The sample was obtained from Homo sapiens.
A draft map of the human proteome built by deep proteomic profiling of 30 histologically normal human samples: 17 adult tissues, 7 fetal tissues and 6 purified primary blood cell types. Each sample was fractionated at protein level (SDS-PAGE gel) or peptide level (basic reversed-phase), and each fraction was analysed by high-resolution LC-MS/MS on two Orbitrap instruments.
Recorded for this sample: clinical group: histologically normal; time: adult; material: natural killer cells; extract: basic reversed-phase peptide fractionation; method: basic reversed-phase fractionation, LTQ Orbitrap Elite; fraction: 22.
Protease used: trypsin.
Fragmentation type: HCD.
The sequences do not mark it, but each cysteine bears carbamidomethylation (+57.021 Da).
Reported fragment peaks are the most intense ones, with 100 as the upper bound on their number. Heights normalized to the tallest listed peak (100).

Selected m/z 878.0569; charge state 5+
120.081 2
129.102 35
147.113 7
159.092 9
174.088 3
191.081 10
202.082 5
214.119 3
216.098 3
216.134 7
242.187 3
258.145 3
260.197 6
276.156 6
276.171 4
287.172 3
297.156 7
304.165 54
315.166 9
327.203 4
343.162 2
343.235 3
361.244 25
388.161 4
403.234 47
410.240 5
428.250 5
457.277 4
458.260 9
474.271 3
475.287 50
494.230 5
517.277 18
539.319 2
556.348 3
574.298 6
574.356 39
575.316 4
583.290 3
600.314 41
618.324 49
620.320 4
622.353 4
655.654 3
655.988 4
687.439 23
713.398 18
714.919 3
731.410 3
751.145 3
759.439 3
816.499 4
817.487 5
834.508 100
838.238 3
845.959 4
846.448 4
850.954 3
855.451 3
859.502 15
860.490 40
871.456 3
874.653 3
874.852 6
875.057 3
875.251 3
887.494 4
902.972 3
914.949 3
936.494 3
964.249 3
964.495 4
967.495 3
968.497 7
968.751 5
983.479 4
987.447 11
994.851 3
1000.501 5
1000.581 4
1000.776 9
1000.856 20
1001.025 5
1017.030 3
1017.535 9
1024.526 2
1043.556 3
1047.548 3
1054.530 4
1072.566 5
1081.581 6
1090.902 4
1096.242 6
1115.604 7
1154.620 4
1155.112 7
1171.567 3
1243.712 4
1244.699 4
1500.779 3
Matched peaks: 147.113 = y_1; 276.156 = y_2; 759.439 = y_6; 887.494 = y_7; 1000.581 = y_8; 1115.604 = y_9; 1243.712 = y_10; 622.353 = y_10++; 902.972 = y_15++; 967.495 = y_16++; 1017.030 = y_17++; 1154.620 = y_19++; 202.082 = b_2; 388.161 = b_3; 987.447 = b_8; 494.230 = b_8++; 1171.567 = b_10; 655.654 = b_17+++; 129.102 = y_1-H2O; 258.145 = y_2-H2O; 1072.566 = y_18-NH3++; 174.088 = a_2; 120.081 = imm. F; 159.092 = imm. W; 655.988 = b_17+++ isotope; 1017.535 = y_17++ isotope; 1155.112 = y_19++ isotope
Possible identities:
#1 NSWKELNDIASKPSQEHIFKVEDFDALKDIQNQLKEK with an M+1 precursor - 0.70
#2 NSWKELNDIASKPSQ(+0.98)EHIFKVEDFDALKDIQNQLKEK - 0.15
Protein: Integrin alpha-X (ITGAX, P20702) | Location: 296-332 | Taxon: Homo sapiens | Measured neutral mass: 4385.248 Da (M+1 peak)